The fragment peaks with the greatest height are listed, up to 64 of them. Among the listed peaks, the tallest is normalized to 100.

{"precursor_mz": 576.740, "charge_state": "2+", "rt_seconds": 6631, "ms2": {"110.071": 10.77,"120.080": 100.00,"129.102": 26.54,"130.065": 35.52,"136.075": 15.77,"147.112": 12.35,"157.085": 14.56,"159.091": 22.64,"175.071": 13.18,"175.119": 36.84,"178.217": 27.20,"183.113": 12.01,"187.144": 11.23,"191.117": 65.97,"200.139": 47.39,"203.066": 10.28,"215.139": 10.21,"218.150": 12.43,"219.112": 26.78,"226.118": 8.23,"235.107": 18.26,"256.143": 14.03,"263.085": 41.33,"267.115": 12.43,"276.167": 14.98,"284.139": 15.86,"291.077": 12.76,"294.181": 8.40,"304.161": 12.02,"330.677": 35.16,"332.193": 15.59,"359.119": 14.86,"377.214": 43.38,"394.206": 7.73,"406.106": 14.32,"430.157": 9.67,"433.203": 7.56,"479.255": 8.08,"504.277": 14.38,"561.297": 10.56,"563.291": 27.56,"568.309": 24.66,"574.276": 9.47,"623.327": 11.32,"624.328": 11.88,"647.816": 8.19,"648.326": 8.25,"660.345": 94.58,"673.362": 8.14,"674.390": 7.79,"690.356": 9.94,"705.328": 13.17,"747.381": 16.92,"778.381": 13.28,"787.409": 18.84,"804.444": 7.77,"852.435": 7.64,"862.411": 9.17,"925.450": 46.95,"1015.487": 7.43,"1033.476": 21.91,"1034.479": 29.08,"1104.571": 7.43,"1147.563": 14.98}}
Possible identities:
* C[+39.9949]FDSPWTTR, 75%
Peak assignments: imm F (120.08), imm W (159.09), y1 (175.12), a2 (263.09), y2 (276.17), b2 (291.08), y5++ (330.68), y3 (377.21), b3 (406.11), y4 (563.29), y5 (660.35), y6 (747.38), y7 (862.41)

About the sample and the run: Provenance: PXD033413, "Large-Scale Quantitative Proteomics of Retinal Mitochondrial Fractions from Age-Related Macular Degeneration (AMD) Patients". Biological source: Homo sapiens. The sample: material: retinal pigment epithelium, organelle-enriched fraction; clinical group: no AMD (Minnesota Grading System stage 1). The peptides result from digestion with trypsin. For these measurements the instrument was Orbitrap Fusion Lumos.